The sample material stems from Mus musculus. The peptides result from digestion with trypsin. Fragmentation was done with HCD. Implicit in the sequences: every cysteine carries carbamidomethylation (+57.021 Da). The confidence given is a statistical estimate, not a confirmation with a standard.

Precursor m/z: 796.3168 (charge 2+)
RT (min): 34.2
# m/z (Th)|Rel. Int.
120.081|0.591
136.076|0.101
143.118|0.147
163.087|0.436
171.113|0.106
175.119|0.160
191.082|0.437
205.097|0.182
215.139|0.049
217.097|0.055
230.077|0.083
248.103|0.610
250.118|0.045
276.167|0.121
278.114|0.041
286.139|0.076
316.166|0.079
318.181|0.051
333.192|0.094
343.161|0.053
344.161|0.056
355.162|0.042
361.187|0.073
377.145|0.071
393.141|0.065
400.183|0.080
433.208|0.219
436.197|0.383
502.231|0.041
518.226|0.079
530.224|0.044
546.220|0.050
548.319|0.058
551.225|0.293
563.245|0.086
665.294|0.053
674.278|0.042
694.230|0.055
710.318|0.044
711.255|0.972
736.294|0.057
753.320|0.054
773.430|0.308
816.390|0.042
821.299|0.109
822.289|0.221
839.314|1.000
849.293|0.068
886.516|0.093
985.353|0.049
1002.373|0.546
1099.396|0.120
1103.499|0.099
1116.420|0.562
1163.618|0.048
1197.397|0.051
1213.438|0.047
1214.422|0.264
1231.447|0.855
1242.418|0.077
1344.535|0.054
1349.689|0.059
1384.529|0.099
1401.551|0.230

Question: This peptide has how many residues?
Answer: Its length is 12 residues.

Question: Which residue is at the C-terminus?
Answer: Arginine [R].

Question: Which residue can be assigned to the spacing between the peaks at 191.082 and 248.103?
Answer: The step is 57.021; glycine (G) has residue mass 57.021 and matches it.

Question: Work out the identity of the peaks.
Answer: {"175.119": "y1", "276.167": "y2", "436.197": "y3", "551.225": "y4", "711.255": "y5", "839.314": "y6", "1002.373": "y7", "1116.420": "y8", "1231.447": "y9", "1344.535": "y10", "1401.551": "y11", "191.082": "b1", "248.103": "b2", "361.187": "b3", "753.320": "b6", "694.230": "y5-NH3", "821.299": "y6-H2O", "822.289": "y6-NH3", "985.353": "y7-NH3", "1099.396": "y8-NH3", "1213.438": "y9-H2O", "1214.422": "y9-NH3", "1384.529": "y11-NH3", "736.294": "b6-NH3", "163.087": "a1", "333.192": "a3", "143.118": "internal GL-CO", "171.113": "internal GL", "230.077": "internal DN", "250.118": "internal NY-CO", "278.114": "internal NY", "286.139": "internal GLD", "343.161": "internal LDN", "393.141": "internal DNY", "400.183": "internal GLDN", "120.081": "immonium F", "136.076": "immonium Y"}

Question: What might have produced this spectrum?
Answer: (+43.01)-FGLDNYQCDCTR
Confidence in the match: probable

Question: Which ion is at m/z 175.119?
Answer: You are looking at y1 at m/z 175.119, which corresponds to the last residue (R), charge 1+.